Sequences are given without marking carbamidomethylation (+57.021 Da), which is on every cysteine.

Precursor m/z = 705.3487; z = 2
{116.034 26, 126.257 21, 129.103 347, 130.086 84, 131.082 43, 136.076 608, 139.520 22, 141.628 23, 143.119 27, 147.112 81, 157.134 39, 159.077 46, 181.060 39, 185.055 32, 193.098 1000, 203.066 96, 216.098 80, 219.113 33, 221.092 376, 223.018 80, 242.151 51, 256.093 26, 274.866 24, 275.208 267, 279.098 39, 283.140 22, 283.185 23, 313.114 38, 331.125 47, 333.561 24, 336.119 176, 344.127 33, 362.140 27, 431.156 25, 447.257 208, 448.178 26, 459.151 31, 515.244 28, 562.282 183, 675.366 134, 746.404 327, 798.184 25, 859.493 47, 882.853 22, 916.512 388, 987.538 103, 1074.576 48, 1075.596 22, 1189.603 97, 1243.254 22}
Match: GYDSAGLAIDGDKK
Estimated probability: 0.99
Theoretical neutral mass: 1408.6834 Da
Mass error: -0.4 ppm
Explained intensity: 87%
Backbone bonds with an ion: 11 of 13
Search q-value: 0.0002
Source protein: glutamine--fructose-6-phosphate transaminase (isomerizing) (SMACR_00314, A0A8S9A5X9)
Order not fixed by the main ion series: G1-Y2, G11-D12
Peaks accounted for:
ion	m/z
a(2)	193.098
Imm-Y	136.076
y(9)	916.512
b(2)	221.092
y(1)-H2O	129.103
y(7)	746.404
y(2)	275.208
y(4)	447.257
y(5)	562.282
b(3)	336.119
y(6)	675.366
y(10)	987.538
y(12)	1189.603
DS internal	203.066
y(1)-NH3	130.086
y(1)	147.112
SAG internal	216.098
AGL internal	242.151
y(11)	1074.576
DSAG internal	331.125
y(8)	859.493
SA internal	159.077
SA-CO internal	131.082
YD internal	279.098
DS-H2O internal	185.055

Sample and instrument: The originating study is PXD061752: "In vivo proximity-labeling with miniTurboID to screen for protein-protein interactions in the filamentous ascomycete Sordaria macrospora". Sample: Sordaria macrospora. The digest was prepared with trypsin. The peptides were measured on Q Exactive HF. Multiply charged fragments may be listed at their singly charged m/z, since the data were charge-deconvoluted.